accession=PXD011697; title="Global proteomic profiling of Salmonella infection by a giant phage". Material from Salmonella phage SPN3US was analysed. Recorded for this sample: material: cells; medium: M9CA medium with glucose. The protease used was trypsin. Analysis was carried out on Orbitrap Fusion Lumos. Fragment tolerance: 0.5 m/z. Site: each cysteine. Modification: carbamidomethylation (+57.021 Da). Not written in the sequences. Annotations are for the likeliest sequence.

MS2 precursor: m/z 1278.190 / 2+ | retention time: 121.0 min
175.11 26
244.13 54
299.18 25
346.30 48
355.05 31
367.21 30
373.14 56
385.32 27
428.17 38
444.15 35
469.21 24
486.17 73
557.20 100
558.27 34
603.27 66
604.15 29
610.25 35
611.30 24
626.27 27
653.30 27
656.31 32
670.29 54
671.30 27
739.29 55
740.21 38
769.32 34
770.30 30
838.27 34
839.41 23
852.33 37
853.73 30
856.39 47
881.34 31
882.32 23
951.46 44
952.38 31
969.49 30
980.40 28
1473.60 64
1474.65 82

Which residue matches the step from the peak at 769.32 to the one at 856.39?
The two peaks differ by 87.07; this matches serine (S), residue mass 87.03.

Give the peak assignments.
175.11 y1, 346.30 y3, 603.27 y5, 881.34 y7, 980.40 y8, 1473.60 y13, 299.18 b3, 428.17 b4, 557.20 b5, 670.29 b6, 769.32 b7, 856.39 b8, 969.49 b9, 653.30 b6-NH3, 951.46 b9-H2O, 558.27 b5 13C, 604.15 y5 13C, 671.30 b6 13C, 952.38 b9-H2O 13C

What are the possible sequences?
- AINEEIVSLLPLGLLVYDQEGNR 99%

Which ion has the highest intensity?
At m/z 557.20: b5, corresponding to the first 5 residues (AINEE), charge 1+.

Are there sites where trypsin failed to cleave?
Missed cleavages: none.